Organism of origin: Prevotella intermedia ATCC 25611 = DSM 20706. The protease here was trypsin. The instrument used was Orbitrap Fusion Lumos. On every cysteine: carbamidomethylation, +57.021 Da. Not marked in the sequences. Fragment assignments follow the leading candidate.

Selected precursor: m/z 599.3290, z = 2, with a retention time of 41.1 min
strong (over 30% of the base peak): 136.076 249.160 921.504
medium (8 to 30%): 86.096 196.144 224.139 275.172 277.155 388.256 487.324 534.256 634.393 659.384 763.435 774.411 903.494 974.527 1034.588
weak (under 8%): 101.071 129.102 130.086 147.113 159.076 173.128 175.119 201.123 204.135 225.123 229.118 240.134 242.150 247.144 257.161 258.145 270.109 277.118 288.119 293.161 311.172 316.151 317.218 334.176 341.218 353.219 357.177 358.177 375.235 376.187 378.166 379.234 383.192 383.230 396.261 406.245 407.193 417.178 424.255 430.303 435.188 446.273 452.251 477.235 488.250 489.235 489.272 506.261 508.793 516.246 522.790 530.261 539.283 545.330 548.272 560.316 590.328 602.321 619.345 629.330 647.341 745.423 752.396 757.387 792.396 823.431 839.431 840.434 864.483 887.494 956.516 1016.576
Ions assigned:
ion	m/z
y1 +K	147.113
y2 +Q	275.172
y3 +L	388.256
y4 +V	487.324
y5 +F	634.393
y6 +E	763.435
y7 +T	864.483
y8 +G	921.504
y9 +L	1034.588
b2 +YL	277.155
b3 +G	334.176
y1-H2O	129.102
y1-NH3	130.086
y2-H2O	257.161
y2-NH3	258.145
y6-H2O	745.423
y8-H2O	903.494
y8-H2O++	452.251
y9-H2O	1016.576
y9-H2O++	508.793
b7-H2O	792.396
a2	249.160
precursor-H2O++	590.328
int. GT	159.076
int. LQ	242.150
int. FV	247.144
int. GTE-H2O	270.109
int. EF	277.118
int. GTE	288.119
int. VLQ	341.218
int. EFV-H2O	358.177
int. EFV	376.187
int. TEF	378.166
int. GTEF	435.188
int. TEFV	477.235
int. EFVL	489.272
immonium L/I	86.096
immonium Q	101.071
immonium Y	136.076
Rank 1: YLGTEFVLQK
Posterior probability: 99%
Other candidates: none
Elemental formula: C57H88N12O16 | Mass error: -0.6 ppm | Cleavages seen: 9 of 9
Further peaks fit a co-eluting peptide: LDQFM(+15.99)DLIGK, 2+, precursor 598.30. Ions: y2 204.135, b2 229.118, y3 317.218, b3 357.177, y4 430.303, y5 545.330, y7 839.431